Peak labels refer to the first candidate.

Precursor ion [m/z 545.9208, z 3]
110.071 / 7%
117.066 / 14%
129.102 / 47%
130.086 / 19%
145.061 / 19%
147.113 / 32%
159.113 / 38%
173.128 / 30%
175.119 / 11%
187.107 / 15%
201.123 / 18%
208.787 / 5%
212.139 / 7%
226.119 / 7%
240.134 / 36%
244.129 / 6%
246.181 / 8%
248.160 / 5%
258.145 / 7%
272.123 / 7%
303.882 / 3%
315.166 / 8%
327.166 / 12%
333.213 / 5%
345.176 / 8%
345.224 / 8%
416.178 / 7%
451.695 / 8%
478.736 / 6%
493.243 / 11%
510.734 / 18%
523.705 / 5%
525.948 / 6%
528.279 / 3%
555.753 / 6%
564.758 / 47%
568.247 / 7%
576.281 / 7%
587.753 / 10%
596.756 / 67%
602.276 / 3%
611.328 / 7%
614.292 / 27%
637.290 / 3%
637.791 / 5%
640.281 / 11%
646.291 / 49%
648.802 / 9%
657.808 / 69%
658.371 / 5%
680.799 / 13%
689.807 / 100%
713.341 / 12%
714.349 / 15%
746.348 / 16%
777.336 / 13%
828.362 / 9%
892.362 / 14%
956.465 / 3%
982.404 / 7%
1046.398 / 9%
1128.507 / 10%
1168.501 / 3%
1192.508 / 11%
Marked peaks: imm(H) 110.071; a2 117.066; y1-H2O 129.102; y1-NH3 130.086; b2 145.061; y1 147.113; SV-CO internal 159.113; SL-CO internal 173.128; SV internal 187.107; SL internal 201.123; b3-H2O 240.134; DK internal 244.129; y2 246.181; b3 258.145; VGD internal 272.123; b4-H2O 327.166; y3 333.213; b4 345.176; GDKD internal 416.178; y8-CH4SO^2 478.736; y4 493.243; y8^2 510.734; y10-CH4SO^2 564.758; y9^2 568.247; y5-CH4SO 576.281; y10-H2O^2 587.753; y10^2 596.756; y11-CH4SO^2 614.292; y11-H2O^2 637.290; y11-H2O^2+i 637.791; y5 640.281; y11^2 646.291; y12-CH4SO^2 657.808; y12-H2O^2 680.799; y12^2 689.807; y6-CH4SO 713.341; y13-CH4SO^2 714.349; y13^2 746.348; y6 777.336; y7-CH4SO 828.362; y7 892.362; y8-CH4SO 956.465; y10-CH4SO 1128.507; y10 1192.508
Top candidate: GSLSVGDKDHM(ox)C(cam)SVK (very high)
Chemical formula: C65H110N20O25S2; Precursor mass error: +0.8 ppm; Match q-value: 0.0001; Source protein: Prostacyclin synthase (PTGIS, Q16647); Protein positions: 220-234; Observed mass: 1634.741 Da; Residues the ladder does not order: G1-S2

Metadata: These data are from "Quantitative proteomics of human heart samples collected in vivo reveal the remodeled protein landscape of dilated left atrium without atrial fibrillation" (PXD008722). Sample organism: Homo sapiens. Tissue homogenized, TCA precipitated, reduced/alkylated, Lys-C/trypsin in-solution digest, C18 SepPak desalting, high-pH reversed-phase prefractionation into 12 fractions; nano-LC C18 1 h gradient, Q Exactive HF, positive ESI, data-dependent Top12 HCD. The proteins underwent trypsin digestion. Precursor fragmentation: HCD.